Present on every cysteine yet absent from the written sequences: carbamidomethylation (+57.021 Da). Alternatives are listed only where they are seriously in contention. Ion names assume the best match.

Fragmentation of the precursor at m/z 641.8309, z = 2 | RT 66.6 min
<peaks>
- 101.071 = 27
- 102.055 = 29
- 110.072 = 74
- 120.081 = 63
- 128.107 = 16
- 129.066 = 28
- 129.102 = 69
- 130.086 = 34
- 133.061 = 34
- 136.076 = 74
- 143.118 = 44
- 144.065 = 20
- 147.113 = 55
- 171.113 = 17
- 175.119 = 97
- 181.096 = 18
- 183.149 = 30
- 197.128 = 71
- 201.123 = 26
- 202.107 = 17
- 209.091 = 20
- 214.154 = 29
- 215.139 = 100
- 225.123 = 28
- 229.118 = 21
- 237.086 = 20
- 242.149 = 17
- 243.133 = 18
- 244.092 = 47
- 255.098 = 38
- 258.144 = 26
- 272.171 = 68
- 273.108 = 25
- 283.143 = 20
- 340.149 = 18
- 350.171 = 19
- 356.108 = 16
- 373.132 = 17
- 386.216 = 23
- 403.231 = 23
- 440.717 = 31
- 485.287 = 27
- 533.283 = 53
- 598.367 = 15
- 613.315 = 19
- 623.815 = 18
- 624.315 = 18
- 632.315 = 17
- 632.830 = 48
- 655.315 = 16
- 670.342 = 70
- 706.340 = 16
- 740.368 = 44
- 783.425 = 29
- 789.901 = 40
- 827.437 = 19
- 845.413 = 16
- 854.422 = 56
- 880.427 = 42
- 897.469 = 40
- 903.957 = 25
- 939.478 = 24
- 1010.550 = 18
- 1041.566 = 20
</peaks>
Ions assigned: 102.055 is E immonium | 110.072 is H immonium | 120.081 is F immonium | 144.065 is a1 | 175.119 is y1 | 255.098 is b2-H2O | 272.171 is y2 | 273.108 is b2 | 386.216 is y3 | 440.717 is b7-NH3++ | 533.283 is y4 | 613.315 is b5 | 632.830 is p-H2O++ | 670.342 is y5 | 783.425 is y6 | 880.427 is b7-NH3 | 897.469 is y7 | 1010.550 is y8
Rank 1: [Acetyl]-ETLNLHFNPR (75%)
Measured neutral mass: 1281.647 Da

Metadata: Material from Mus musculus was analysed. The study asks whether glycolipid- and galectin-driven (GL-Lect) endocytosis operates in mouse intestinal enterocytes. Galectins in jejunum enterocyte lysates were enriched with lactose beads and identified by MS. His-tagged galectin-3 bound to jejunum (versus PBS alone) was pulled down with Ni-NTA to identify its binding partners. Sample details: strain: C57BL/6; material: jejunum enterocytes. The proteins were cleaved with trypsin. Fragmentation used: HCD.